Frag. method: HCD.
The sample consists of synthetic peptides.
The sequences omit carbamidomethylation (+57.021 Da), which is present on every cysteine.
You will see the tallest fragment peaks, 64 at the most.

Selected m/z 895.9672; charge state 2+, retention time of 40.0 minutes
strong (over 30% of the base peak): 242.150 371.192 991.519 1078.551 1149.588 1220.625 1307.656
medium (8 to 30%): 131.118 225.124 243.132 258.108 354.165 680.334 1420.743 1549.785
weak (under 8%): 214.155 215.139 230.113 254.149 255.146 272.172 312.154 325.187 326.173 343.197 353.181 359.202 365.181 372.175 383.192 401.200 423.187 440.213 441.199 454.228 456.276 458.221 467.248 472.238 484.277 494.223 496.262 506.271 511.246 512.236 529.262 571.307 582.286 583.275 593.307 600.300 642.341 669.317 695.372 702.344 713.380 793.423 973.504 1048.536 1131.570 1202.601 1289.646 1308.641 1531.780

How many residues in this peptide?
A total of 17 residues.

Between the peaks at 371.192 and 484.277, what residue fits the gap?
The difference is 113.085, which corresponds to leucine or isoleucine (L/I), residue mass 113.084.

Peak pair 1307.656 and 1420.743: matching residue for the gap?
The residue matching the gap of 113.087 is leucine or isoleucine (L/I), residue mass 113.084.

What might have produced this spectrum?
1. LQELSAASPTISSFSPR (prob. 99%)

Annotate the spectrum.
272.172 y2, 359.202 y3, 506.271 y4, 593.307 y5, 680.334 y6, 793.423 y7, 991.519 y9, 496.262 y9++, 1078.551 y10, 1149.588 y11, 1220.625 y12, 1307.656 y13, 1420.743 y14, 1549.785 y15, 242.150 b2, 371.192 b3, 484.277 b4, 571.307 b5, 642.341 b6, 713.380 b7, 255.146 y2-NH3, 973.504 y9-H2O, 1131.570 y11-H2O, 1289.646 y13-H2O, 1531.780 y15-H2O, 225.124 b2-NH3, 353.181 b3-H2O, 354.165 b3-NH3, 467.248 b4-NH3, 695.372 b7-H2O, 214.155 a2, 343.197 a3, 215.139 internal-TI, 230.113 internal-SAA, 243.132 internal-EL, 258.108 internal-QE, 401.200 internal-ELSA, 458.221 internal-QELS